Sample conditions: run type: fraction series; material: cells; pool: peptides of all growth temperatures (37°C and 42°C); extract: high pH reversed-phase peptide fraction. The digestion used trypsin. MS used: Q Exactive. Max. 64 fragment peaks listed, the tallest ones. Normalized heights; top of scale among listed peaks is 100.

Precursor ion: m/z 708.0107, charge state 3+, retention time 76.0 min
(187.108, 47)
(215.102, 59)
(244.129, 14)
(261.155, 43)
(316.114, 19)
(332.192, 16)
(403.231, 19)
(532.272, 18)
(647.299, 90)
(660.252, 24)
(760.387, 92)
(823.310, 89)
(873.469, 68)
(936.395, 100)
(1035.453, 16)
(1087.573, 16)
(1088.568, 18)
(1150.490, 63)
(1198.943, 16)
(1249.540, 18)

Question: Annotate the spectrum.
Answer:
y2 +NK	261.155
y3 +A	332.192
y4 +A	403.231
y5 +E	532.272
y6 +D	647.299
y7 +L	760.387
y8 +I	873.469
y10 +DV	1087.573
b2 +KD	244.129
b6	660.252
b7 +Y	823.310
b8 +L	936.395
b9 +V	1035.453
b10 +D	1150.490
internal VD-CO	187.108
internal VD	215.102
internal DEA	316.114
y10 isotope	1088.568

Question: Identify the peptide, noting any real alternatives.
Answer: KDEDGN[Deamidated]YLVDVILDEAANK (prob. 0.90)